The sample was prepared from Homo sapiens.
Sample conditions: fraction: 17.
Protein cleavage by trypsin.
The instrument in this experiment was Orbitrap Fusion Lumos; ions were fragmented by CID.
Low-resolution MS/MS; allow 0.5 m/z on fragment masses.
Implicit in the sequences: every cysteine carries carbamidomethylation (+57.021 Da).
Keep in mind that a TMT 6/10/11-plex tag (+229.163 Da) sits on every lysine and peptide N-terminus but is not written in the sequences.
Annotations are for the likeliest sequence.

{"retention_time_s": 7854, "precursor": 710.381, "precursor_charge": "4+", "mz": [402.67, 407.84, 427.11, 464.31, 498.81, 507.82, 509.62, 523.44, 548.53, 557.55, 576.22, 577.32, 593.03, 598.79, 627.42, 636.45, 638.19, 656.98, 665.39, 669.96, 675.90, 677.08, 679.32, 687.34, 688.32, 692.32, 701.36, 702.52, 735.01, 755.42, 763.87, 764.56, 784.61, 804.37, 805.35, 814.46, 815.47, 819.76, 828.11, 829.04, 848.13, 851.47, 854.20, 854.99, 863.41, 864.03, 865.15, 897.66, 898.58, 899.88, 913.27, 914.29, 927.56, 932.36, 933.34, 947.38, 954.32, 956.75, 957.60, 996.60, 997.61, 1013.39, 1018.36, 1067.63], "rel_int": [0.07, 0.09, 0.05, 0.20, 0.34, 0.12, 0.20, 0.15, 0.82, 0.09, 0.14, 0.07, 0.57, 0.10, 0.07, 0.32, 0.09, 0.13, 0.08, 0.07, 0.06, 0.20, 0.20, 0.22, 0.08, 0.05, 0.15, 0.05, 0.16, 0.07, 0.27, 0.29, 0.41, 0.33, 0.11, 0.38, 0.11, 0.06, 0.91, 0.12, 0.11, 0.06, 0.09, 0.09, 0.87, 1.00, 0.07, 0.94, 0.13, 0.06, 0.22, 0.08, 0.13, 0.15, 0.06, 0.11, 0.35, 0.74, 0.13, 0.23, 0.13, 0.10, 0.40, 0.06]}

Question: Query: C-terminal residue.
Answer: Tyrosine (Y).

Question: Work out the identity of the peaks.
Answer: {"b15++": 897.66, "y14++": 828.11, "y15++": 863.41, "y17++": 956.75, "y13++": 784.61, "b17++": 1018.36, "b5+": 814.46, "b16++": 954.32, "y6+": 804.37, "b12++": 763.87, "b7-H2O+": 996.60, "y16++": 913.27, "y5-H2O+": 687.34, "b11-H2O++": 677.08, "y12++": 735.01, "y8++ or y13+++": 523.44, "b4+": 701.36, "y7+": 932.36, "y4+": 576.22, "b6+": 927.56, "b7-H2O+ 13C": 997.61, "y11++": 656.98, "b14++": 848.13, "b5+ 13C": 815.47, "y6+ 13C": 805.35, "y18++": 1013.39, "y17+++": 638.19, "y5-H2O+ 13C": 688.32, "y4+ 13C": 577.32, "y6++": 402.67, "b18++": 1067.63, "y7+ 13C": 933.34, "y18+++": 675.90, "b4+ 13C": 702.52}

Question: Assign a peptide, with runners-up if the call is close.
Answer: {"QIDDILSVASVRPAVLQVECHPY": "99%"}

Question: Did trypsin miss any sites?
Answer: Zero missed sites.

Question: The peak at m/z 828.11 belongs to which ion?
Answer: You are looking at y14++ at m/z 828.11, which corresponds to the last 14 residues (SVRPAVLQVECHPY), charge 2+.

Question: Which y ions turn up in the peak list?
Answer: y4, y6, y7, y11, y12, y13, y14, y15, y16, y17 and y18.

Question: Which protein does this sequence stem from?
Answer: Aldo-keto reductase family 1 member A1 (AKR1A1, P14550), residues 168 to 190.